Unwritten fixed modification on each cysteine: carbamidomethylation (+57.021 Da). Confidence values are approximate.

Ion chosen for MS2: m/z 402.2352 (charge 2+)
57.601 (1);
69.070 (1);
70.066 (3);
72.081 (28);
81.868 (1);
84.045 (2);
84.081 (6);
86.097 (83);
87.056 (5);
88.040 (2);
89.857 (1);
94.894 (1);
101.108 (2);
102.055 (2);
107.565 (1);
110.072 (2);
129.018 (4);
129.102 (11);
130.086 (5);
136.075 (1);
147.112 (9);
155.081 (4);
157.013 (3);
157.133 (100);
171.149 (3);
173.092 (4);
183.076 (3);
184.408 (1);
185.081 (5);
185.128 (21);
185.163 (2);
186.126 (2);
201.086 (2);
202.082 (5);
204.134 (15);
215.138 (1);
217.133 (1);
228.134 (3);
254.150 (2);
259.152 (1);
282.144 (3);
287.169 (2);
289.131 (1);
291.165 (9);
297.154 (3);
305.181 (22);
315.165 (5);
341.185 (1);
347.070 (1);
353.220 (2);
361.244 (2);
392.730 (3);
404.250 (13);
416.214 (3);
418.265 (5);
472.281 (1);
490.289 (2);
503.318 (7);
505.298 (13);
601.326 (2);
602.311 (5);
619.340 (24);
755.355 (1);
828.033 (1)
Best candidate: ALNSLTGK
ID confidence: secure, 99%
Modifications: none
Monoisotopic mass: 802.4549 Da
Mass error: +1.2 ppm
Intensity explained: 73%
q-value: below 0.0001
Stretches of unproven order: A1-L2
Peaks accounted for: 147.112 is y1 +K, 204.134 is y2 +G, 305.181 is y3 +T, 418.265 is y4 +L, 505.298 is y5 +S, 619.340 is y6 +N, 185.128 is b2 +AL, 129.102 is y1-H2O, 130.086 is y1-NH3, 287.169 is y3-H2O, 601.326 is y6-H2O, 602.311 is y6-NH3, 282.144 is b3-NH3, 157.133 is a2, 202.082 is int. NS, 215.138 is int. LT, 228.134 is int. LN, 297.154 is int. LNS-H2O, 315.165 is int. LNS, 416.214 is int. NSLT, 84.081 is immonium K-NH3, 86.097 is immonium L/I, 87.056 is immonium N, 101.108 is immonium K

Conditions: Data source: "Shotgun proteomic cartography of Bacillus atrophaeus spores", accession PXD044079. Sample origin: Bacillus atrophaeus ATCC 9372. Experimental condition: strain: ATCC 9372; material: spores; extract: SDS-PAGE single band, trypsin digest. Proteins were proteolysed with trypsin. Acquisition instrument: Q Exactive HF.